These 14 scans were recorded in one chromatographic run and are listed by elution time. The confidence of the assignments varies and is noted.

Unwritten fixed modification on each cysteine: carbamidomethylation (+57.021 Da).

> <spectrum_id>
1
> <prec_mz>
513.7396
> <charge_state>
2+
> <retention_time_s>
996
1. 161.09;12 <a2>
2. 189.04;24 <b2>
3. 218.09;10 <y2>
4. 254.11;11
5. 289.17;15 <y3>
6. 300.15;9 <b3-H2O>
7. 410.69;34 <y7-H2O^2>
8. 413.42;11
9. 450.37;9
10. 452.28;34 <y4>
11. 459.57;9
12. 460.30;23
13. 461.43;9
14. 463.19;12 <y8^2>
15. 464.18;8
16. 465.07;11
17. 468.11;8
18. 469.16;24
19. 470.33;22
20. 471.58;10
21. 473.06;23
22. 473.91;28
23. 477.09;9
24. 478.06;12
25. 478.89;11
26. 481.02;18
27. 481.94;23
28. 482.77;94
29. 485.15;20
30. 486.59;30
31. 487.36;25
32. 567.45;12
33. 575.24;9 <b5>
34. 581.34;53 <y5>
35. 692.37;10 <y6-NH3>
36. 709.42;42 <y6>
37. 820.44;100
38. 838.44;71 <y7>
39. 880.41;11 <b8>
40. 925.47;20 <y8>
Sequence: TST[Formyl]QEYAAK, 90%
Molecular formula: C43H67N11O18; Intensity explained: 40%; Order not shown by the fragments: none

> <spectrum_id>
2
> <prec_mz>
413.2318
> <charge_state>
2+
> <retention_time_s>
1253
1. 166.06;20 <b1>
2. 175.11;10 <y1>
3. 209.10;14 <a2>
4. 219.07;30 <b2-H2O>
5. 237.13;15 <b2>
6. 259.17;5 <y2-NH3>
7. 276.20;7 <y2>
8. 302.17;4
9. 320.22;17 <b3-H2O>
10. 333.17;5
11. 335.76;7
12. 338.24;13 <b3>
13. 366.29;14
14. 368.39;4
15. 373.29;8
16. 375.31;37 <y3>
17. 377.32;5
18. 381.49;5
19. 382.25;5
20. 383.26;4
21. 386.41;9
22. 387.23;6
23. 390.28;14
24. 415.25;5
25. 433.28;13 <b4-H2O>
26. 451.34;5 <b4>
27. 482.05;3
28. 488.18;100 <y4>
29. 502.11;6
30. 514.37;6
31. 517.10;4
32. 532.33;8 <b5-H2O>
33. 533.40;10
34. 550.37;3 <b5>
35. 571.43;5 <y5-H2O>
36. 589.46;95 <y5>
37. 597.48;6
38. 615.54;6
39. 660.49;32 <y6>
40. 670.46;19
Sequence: [Formyl]-HATIVTR, 90%
Molecular formula: C35H60N12O11; Intensity explained: 73%; Order not shown by the fragments: none

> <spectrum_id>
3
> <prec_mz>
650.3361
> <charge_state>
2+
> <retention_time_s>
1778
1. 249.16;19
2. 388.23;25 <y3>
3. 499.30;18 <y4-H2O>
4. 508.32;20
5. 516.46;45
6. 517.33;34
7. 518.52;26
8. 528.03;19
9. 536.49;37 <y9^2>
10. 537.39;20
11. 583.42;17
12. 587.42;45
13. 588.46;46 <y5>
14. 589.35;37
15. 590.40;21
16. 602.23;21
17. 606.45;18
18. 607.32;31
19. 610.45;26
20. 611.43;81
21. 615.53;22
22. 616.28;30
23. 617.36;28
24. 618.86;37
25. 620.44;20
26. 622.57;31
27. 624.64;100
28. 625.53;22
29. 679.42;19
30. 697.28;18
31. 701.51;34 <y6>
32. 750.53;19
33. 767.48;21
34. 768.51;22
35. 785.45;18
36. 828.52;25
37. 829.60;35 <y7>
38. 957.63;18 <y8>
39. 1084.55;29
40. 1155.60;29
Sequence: NNNQQLAQ[Deamidated]LQK, 40% / NNNQ[Deamidated]QLAQLQK, 20% / NNNQQ[Deamidated]LAQLQK, 15% / NNN[Deamidated]QQLAQLQK, 5%
The fragments leave the site open.

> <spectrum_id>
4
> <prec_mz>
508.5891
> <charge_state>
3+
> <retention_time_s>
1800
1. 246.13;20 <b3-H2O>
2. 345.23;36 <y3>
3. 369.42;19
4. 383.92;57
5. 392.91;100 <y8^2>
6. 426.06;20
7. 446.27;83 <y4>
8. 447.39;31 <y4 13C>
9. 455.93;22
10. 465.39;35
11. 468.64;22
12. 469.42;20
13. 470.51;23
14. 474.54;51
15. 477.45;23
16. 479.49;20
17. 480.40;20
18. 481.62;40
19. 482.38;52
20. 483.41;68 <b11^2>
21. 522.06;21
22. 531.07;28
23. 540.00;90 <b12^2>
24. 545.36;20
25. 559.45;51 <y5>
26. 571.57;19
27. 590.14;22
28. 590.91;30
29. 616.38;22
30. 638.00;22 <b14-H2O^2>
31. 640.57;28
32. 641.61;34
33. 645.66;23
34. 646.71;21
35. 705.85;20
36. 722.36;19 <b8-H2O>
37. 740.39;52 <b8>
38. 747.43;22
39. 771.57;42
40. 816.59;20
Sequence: GS[Dehydrated]HSQSSSPGALTLGR, 25% / GSHSQSS[Dehydrated]SPGALTLGR, 20% / GSHSQSSS[Dehydrated]PGALTLGR, 20% / GSHSQS[Dehydrated]SSPGALTLGR, 15%
The fragments leave the site open.

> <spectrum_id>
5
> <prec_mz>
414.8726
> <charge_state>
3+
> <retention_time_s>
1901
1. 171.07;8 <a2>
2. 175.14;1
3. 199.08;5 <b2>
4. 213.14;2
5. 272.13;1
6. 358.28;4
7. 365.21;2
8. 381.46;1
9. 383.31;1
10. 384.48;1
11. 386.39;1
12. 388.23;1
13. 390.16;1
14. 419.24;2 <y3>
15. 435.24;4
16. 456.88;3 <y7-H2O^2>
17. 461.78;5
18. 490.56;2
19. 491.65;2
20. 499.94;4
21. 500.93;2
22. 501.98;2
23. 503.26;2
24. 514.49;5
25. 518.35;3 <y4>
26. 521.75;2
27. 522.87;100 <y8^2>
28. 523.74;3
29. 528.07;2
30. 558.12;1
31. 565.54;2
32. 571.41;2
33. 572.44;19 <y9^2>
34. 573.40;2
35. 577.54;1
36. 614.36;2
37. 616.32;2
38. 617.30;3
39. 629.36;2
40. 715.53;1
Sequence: VVNS[Formyl]HCVFPR, 85%
Molecular formula: C54H83N17O15S; Intensity explained: 68%; Order not shown by the fragments: N3-C6, F8-R10

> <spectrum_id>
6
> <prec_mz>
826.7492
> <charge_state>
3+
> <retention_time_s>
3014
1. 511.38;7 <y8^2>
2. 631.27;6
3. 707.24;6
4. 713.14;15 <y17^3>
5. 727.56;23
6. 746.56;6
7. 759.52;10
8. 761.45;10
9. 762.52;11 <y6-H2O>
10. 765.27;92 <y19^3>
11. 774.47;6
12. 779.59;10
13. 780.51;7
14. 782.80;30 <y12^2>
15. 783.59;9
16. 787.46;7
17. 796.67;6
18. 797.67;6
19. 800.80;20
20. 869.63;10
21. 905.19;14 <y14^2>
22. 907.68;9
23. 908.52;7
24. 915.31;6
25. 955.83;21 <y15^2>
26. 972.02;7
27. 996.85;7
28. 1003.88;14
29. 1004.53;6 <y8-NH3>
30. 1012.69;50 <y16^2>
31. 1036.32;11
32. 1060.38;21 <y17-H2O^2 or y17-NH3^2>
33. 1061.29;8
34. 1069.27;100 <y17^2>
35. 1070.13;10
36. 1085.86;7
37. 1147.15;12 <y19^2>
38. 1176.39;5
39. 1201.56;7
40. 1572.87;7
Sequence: ANGVLNTEDREEEIKQ[Deamidated]IEVYK, 75% / ANGVLNTEDR[Deamidated]EEEIKQIEVYK, 5%
The fragments leave the site open.

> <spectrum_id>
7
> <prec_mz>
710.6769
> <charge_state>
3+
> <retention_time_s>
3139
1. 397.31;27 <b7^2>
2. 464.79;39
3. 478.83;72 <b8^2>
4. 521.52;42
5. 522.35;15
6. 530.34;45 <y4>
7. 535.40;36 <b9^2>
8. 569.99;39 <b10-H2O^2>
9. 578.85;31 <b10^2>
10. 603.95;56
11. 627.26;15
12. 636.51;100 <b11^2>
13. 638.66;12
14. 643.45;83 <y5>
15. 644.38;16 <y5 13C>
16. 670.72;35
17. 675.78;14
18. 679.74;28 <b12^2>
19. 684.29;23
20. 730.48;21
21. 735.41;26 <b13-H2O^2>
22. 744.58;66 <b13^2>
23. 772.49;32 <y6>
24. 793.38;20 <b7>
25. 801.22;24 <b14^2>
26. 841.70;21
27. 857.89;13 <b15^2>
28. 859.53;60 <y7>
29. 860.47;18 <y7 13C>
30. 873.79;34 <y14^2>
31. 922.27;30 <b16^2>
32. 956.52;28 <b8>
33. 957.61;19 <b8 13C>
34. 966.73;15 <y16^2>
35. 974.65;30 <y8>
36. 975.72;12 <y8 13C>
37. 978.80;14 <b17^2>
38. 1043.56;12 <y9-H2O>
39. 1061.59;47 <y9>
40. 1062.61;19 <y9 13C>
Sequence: [Formyl]-GLGEHRDYLSDSELNQLR, 85%
Molecular formula: C89H140N28O33; Intensity explained: 77%; Order not shown by the fragments: G1-L2, G3-E4, H5-D7

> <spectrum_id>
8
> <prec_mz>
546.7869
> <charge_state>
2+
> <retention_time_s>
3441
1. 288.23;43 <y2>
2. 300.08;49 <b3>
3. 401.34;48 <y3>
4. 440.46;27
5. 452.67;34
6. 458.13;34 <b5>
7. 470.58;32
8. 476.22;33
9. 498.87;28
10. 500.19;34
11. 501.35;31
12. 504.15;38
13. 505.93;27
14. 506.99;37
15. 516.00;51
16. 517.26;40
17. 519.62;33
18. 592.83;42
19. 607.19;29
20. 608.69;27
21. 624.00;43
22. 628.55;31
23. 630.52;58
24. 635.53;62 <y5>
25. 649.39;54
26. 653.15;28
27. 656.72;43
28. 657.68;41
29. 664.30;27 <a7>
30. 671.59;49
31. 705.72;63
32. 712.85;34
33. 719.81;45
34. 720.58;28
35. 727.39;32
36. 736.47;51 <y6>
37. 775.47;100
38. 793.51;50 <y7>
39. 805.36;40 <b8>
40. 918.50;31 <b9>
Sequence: [Formyl]-AAEGTSFLLR, 85%
Molecular formula: C48H77N13O16; Intensity explained: 27%; Order not shown by the fragments: A1-E3, S6-F7

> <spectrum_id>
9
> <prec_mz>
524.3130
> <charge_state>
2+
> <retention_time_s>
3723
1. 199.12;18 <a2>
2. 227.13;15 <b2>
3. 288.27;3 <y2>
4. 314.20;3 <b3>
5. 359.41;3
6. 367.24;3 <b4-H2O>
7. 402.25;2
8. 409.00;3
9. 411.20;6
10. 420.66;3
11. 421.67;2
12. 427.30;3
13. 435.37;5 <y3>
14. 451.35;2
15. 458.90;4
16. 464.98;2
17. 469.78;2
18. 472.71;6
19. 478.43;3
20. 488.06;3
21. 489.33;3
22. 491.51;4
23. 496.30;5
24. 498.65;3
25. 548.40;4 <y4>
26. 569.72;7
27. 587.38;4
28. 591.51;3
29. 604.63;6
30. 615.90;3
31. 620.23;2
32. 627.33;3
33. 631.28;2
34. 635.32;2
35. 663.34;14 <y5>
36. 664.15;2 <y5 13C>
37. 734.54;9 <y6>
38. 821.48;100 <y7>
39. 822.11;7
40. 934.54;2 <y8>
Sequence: LISAS[Formyl]LFLR, 90%
Molecular formula: C49H82N12O13; Intensity explained: 64%; Order not shown by the fragments: L8-R9

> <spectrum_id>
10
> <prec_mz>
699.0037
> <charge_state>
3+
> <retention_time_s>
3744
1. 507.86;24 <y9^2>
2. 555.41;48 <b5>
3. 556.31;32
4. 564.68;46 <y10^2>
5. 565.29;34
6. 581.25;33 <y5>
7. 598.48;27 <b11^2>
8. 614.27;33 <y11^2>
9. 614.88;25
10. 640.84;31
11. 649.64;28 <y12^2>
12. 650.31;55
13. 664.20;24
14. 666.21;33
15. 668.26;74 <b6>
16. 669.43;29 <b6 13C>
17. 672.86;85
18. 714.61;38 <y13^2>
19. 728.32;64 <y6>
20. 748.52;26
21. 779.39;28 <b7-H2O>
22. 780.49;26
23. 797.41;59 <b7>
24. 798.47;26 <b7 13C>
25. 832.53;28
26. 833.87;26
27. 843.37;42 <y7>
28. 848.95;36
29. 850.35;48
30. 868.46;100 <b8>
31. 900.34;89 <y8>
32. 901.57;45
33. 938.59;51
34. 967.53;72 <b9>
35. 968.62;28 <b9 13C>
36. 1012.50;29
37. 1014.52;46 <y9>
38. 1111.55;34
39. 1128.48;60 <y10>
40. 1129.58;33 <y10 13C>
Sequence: T[Dehydrated]TEQLIEAVNNGDFEAYAK, 30% / TT[Dehydrated]EQLIEAVNNGDFEAYAK, 30% / TTE[Dehydrated]QLIEAVNNGDFEAYAK, 20%
The fragments leave the site open.

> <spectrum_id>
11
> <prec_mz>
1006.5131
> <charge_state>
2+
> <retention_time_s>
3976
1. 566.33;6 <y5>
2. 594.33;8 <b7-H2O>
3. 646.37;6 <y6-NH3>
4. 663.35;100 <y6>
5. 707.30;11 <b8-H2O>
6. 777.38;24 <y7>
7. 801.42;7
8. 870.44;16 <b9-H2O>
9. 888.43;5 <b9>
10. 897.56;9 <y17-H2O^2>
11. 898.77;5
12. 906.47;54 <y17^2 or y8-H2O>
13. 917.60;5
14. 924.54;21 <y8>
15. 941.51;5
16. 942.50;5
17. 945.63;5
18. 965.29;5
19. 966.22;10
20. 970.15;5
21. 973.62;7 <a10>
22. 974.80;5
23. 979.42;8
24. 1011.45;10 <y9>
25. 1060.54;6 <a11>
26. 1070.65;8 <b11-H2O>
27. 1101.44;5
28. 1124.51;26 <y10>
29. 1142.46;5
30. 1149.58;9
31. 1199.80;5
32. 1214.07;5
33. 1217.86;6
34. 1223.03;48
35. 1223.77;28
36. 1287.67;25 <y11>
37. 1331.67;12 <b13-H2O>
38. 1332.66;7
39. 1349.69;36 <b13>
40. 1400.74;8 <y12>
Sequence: SLPAGDALYLSFNPPQPS[Dehydrated]R, 80%

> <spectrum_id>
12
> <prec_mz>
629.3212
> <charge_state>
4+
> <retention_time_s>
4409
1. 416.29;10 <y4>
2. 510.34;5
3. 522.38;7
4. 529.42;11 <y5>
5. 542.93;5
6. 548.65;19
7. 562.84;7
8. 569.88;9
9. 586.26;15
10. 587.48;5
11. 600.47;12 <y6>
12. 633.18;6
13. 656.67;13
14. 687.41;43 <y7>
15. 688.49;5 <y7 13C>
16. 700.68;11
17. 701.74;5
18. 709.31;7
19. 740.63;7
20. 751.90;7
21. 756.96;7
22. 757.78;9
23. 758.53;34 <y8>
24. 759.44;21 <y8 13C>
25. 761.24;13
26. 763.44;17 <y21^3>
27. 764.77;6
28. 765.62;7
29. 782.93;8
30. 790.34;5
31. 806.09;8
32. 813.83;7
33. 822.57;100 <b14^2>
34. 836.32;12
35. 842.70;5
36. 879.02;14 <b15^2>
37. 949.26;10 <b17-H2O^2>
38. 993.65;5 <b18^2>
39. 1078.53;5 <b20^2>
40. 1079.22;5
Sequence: ILQN[Deamidated]SHGVEEEYQDLASALGLVK, 50% / ILQ[Deamidated]NSHGVEEEYQDLASALGLVK, 15% / ILQNSHGVEEEYQ[Deamidated]DLASALGLVK, 10%
The fragments leave the site open.

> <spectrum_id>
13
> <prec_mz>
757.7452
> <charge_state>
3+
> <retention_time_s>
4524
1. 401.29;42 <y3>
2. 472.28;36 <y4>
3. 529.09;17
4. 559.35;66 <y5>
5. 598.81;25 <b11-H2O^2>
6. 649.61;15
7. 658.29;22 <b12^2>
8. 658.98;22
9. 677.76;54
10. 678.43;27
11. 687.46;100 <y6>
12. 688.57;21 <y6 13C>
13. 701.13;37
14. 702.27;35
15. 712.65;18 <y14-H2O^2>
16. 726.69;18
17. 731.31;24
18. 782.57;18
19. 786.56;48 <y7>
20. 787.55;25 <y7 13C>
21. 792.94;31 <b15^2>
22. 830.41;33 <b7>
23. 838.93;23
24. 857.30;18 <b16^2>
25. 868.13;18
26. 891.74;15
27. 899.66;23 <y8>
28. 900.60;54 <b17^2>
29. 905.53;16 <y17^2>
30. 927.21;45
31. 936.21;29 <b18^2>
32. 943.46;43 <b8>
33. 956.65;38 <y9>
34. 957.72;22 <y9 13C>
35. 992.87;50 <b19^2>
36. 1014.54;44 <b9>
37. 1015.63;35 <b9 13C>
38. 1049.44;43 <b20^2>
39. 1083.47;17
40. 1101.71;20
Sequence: MEAME[Dehydrated]KQIASLTGLVQSALLR, 50% / ME[Dehydrated]AMEKQIASLTGLVQSALLR, 30%
The fragments leave the site open.

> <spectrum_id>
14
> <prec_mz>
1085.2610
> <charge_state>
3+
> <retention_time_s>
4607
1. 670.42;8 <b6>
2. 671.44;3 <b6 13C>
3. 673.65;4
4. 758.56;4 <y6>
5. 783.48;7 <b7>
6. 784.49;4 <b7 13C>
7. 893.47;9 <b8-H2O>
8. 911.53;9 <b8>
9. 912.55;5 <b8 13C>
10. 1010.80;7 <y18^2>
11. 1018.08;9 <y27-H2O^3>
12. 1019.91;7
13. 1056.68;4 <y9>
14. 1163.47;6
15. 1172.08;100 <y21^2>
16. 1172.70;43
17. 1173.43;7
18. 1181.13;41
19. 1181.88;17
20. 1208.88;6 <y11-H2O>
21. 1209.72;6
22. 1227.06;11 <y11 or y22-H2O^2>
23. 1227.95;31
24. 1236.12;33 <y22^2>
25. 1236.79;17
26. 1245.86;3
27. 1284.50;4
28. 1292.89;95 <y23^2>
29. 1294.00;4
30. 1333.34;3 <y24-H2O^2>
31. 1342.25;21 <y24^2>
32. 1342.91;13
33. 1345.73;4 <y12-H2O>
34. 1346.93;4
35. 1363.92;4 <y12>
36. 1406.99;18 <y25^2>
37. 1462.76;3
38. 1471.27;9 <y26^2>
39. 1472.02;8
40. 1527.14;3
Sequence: SPQEEVLQPLIN[Ammonia-loss]LYGLLHGLQAVVVQQER, 30%

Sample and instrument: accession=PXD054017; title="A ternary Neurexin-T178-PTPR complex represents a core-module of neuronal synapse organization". Organisms in this study: Mus musculus and Rattus norvegicus. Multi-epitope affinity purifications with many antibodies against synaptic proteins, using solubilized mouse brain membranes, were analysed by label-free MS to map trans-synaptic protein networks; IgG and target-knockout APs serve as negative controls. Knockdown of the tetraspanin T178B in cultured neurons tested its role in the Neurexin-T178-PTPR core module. The sample: material: brain membrane fraction; genotype: NRX3 knockout; treatment: affinity purification with anti-NRX3; method: Orbitrap Elite, CID top10. The enzyme used for digestion was trypsin. Ions fragmented via CID. Low-resolution MS/MS; allow 0.5 m/z on fragment masses.